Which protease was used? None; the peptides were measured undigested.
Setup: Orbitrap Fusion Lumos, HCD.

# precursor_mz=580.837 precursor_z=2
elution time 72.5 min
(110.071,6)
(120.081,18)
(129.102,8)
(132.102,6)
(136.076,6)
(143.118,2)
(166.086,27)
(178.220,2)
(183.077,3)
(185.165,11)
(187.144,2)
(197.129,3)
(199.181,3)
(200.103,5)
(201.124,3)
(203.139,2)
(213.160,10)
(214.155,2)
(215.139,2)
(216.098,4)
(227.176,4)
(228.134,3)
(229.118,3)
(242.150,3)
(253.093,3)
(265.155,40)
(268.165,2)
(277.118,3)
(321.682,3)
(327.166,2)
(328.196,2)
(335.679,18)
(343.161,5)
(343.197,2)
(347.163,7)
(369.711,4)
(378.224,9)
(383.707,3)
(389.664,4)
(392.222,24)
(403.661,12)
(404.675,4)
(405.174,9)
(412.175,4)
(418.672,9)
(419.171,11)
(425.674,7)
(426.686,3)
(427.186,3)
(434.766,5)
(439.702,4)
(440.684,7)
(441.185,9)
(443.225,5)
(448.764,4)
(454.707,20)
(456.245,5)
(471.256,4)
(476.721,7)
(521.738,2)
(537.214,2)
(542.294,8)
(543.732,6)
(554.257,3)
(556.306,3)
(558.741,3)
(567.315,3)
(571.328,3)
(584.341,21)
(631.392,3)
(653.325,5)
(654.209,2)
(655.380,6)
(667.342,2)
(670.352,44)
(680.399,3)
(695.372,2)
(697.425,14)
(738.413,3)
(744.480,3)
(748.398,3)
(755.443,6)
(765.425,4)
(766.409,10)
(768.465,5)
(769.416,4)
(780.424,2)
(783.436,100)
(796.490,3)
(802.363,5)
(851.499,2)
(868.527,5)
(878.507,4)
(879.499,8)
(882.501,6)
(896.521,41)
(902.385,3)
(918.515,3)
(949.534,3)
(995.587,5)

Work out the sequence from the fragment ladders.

Precursor (2+) at m/z 580.837: neutral mass 1159.659 Da.

b series, read from the N-terminus, starting from a proton (1.007):
b2 200.103: +199.096 = a gap (could be A + Q, in either order)
b3 328.196: +128.093 = K
b4 443.225: +115.029 = D
b5 542.294: +99.069 = V
b6 670.352: +128.058 = Q
b7 783.436: +113.084 = L/I
b8 896.521: +113.085 = L/I
b9 995.587: +99.066 = V
From the last b ion to the whole peptide (MH+ - H2O): 147.07 = F

Putting the steps together: <gap 199.096>KDVQLLVF. This is not a full sequence. L = Leu or Ile.

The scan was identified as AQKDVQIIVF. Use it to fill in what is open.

The gap of 199.096 is AQ, calculated 199.096.
Peptide mass: 1159.660 Da (calculated).

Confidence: very high, 99%
Fragment annotation:
* 120.081 = immonium F
* 166.086 = y1
* 183.077 = b2-NH3
* 185.165 = int. IV-CO
* 199.181 = int. II-CO
* 200.103 = b2
* 213.160 = int. IV
* 214.155 = int. QI-CO
* 227.176 = int. II
* 228.134 = int. VQ
* 242.150 = int. QI
* 265.155 = y2
* 327.166 = b6-NH3^2
* 328.196 = b3
* 335.679 = b6^2
* 343.161 = int. DVQ
* 343.197 = int. KDV
* 383.707 = b7-NH3^2
* 392.222 = b7^2
* 443.225 = b4
* 448.764 = b8^2
* 456.245 = int. DVQI
* 471.256 = int. QKDV
* 542.294 = b5
* 653.325 = b6-NH3
* 670.352 = b6
* 755.443 = a7
* 765.425 = b7-H2O
* 766.409 = b7-NH3
* 783.436 = b7
* 868.527 = a8
* 878.507 = b8-H2O
* 879.499 = b8-NH3
* 896.521 = b8
* 995.587 = b9